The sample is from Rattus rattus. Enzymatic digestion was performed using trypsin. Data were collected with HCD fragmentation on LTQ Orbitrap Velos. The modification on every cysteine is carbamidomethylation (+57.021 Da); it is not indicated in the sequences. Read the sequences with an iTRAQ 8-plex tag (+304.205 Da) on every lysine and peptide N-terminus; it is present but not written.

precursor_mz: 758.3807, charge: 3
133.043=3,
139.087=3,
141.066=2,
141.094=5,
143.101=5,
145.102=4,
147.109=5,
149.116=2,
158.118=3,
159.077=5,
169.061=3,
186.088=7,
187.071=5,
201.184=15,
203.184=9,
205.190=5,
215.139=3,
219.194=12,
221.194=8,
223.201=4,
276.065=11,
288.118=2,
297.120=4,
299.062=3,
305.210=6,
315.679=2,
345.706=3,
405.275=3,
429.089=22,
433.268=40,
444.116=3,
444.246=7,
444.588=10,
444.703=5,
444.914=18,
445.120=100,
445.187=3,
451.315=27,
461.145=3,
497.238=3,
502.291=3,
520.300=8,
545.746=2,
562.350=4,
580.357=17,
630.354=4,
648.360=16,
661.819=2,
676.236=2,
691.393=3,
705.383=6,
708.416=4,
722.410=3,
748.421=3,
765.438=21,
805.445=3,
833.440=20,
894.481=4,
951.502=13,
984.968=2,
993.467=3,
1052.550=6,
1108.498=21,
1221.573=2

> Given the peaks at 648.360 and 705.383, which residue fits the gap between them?
They sit 57.023 apart, and that matches glycine (G) (residue mass 57.021).

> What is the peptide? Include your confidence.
{"QSQGQCDLTGEGQEK": "99%"}

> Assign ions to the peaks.
y1 at 451.315; y2 at 580.357; y3 at 708.416; y4 at 765.438; y5 at 894.481; y6 at 951.502; y7 at 1052.550; b1 at 433.268; b2 at 520.300; b3 at 648.360; b4 at 705.383; b5 at 833.440; b6 at 993.467; b7 at 1108.498; b8 at 1221.573; y2-H2O at 562.350; y3-NH3 at 691.393; y3-H2O^2+ at 345.706; y4-NH3 at 748.421; b2-H2O at 502.291; b3-H2O at 630.354; a1 at 405.275; a5 at 805.445; internal-TG-H2O at 141.066; internal-TG at 159.077; internal-GE-H2O at 169.061; internal-QG at 186.088; internal-GE at 187.071; internal-LT at 215.139; internal-CD at 276.065; internal-TGE at 288.118; internal-GQCD at 461.145; imm(C(cam)) at 133.043; cleaved tag at 305.210

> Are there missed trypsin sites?
No missed sites.

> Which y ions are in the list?
y1, y2, y3, y4, y5, y6 and y7.